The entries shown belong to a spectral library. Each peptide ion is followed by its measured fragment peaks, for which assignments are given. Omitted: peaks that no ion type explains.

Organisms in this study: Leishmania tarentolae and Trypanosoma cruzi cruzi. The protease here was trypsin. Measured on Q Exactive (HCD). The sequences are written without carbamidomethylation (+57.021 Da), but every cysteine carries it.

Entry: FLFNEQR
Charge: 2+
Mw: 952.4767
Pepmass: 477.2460
      mass  intensity Annotation
--------------------------------
    86.097       3528 L/I immonium
   120.081      10000 F immonium
   158.093        108     y1-NH3
   175.119        632         y1
   233.165       5112         a2
   261.160       1090         b2
   262.118        143    int(FN)
   286.151        242     y2-NH3
   303.177        956         y2
   391.162        120   int(FNE)
   432.219        356         y3
   529.234        240     y4-NH3
   546.264       1282         y4
   676.306        279     y5-NH3
   693.331       4224         y5
   806.415        657         y6
Confidence: 99%

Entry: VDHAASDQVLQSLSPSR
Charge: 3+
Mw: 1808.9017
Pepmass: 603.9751
      mass  intensity Annotation
--------------------------------
   173.129        493 int(SL-CO)
   175.119       3389         y1
   185.093        722    int(SP)
   198.087        580 int(QS-H2O)
   201.124        644    int(SL)
   209.103        677    int(HA)
   216.098        492    int(QS)
   242.150       1823    int(LQ)
   244.092        573    int(DQ)
   342.177       1580     y3-NH3
   352.164        813         b3
   359.204       3389         y3
   412.682        521       b8²⁺
   423.200       1177         b4
   429.209        526     y4-NH3
   446.235       5454         y4
   494.238       1057         b5
   559.322       4343         y5
   646.351      10000         y6
   696.292       2064         b7
   756.396       1169     y7-H2O
   757.388       1688     y7-NH3
   774.410       8667         y7
   796.357        793         a8
   824.352       7744         b8
   887.492       3755         y8
   895.421        683         a9
   906.406        700     b9-NH3
   923.426       6006         b9
  1036.503       1091        b10
Confidence: 99%

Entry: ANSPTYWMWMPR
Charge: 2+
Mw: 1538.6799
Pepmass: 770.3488
      mass  intensity Annotation
--------------------------------
   136.076       5234 Y immonium
   157.097       1306 int(SP-CO)
   158.092       1097         a2
   159.092       2013 W immonium
   169.061       3052     b2-NH3
   171.114       2656 int(PT-CO)
   175.119       4031         y1
   181.097       1320 int(PT-H2O)
   185.093       1595    int(SP)
   186.087       6821         b2
   199.107       2098    int(PT)
   255.109        706     b3-H2O
   255.145       1967     y2-NH3
   256.092       1313     b3-NH3
   268.128       1559 int(SPT-H2O)
   272.172       7773         y2
   273.118       2133         b3
   286.141        738   int(SPT)
   344.161       1649 int(PTY-H2O)
   362.170        813   int(PTY)
   403.211       4128         y3
   589.293       4290         y4
   634.289        948         b6
   720.333       8345         y5
   906.411      10000         y6
  1069.478       5605         y7
  1170.521       3147         y8
  1267.578       5767         y9
  1354.597       1761        y10
Confidence: 99%

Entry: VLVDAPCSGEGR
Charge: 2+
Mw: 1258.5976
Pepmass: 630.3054
      mass  intensity Annotation
--------------------------------
   112.087        550 R-NH3 immonium
   157.109        224     y1-H2O
   169.097        409    int(AP)
   175.118        840         y1
   185.165       9966         a2
   187.070        285    int(DA)
   187.107        371 int(VD-CO)
   213.160      10000         b2
   215.102       1320    int(VD)
   232.141        702         y2
   258.090        228    int(PC)
   286.139       2352   int(VDA)
   312.226        453         b3
   328.187       1038   int(LVD)
   381.664       1182       y7²⁺
   399.224       1271  int(LVDA)
   409.248        201     b4-H2O
   417.181        436       y8²⁺
   418.205        198         y4
   427.255        516         b4
   470.297        325         a5
   498.287        260         b5
   505.236        508         y5
   665.263        702         y6
   745.299        208     y7-NH3
   762.320       9375         y7
   833.355       3782         y8
   948.383       5698         y9
  1047.452       4363        y10
  1160.525        334        y11
Confidence: 99%